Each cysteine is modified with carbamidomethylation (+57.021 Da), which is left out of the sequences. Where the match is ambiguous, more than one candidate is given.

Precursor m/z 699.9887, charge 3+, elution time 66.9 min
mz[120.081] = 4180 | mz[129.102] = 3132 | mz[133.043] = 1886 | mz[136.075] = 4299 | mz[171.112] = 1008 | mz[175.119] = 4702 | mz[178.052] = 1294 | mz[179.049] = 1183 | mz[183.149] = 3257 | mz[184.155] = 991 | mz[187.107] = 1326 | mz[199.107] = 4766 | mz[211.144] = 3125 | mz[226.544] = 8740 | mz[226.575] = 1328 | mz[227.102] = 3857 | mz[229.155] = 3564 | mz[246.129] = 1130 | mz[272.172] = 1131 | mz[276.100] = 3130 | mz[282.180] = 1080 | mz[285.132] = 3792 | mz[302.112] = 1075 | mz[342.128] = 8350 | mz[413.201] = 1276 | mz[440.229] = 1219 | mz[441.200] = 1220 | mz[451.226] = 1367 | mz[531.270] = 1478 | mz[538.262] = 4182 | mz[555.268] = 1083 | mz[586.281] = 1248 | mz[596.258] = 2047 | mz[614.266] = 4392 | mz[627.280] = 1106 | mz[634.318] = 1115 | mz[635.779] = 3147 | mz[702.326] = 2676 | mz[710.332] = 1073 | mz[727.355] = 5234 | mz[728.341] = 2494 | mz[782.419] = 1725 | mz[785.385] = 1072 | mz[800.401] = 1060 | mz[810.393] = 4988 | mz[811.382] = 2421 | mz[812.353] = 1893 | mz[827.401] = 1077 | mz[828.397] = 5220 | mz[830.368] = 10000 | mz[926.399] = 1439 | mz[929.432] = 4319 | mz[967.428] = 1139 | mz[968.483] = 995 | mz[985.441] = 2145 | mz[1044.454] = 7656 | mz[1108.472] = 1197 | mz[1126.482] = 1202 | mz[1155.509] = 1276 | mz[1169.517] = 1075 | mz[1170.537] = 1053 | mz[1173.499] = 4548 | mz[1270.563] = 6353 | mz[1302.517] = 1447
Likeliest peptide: FHNGSALTPEDVEYSFER
Posterior probability: 0.99
Formula: C93H132N24O32 | From protein: ABC transporter substrate-binding protein (CBS1_07630, A0ABX5QSV9) | Neutral mass: 2096.944 Da | Stretches of unproven order: F1-H2, N3-A6, E13-Y14, F16-E17
Fragment matches: 175.119 y1 | 451.226 y3 | 538.262 y4 | 830.368 y6 | 929.432 y7 | 1044.454 y8 | 1173.499 y9 | 1270.563 y10 | 635.779 y10++ | 285.132 b2 | 614.266 b6 | 727.355 b7 | 828.397 b8 | 1169.517 b11 | 812.353 y6-H2O | 1155.509 y9-H2O | 627.280 y10-NH3++ | 967.428 y17-NH3++ | 596.258 b6-H2O | 710.332 b7-NH3 | 810.393 b8-H2O | 811.382 b8-NH3 | 800.401 a8 | 171.112 int(TP-CO) | 199.107 int(TP) | 227.102 int(PE) | 342.128 int(PED) | 441.200 int(PEDV) | 120.081 immonium F | 136.075 immonium Y

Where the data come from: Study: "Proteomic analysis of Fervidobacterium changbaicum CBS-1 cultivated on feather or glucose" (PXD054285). Material from Fervidobacterium changbaicum was analysed. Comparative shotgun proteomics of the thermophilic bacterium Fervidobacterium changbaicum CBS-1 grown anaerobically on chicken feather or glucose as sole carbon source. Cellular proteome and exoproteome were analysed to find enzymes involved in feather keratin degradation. Conditions of this sample: strain: CBS-1; genome: CP026721. The proteins had been digested by trypsin. The experiment used Orbitrap Exploris 480 as its mass spectrometer.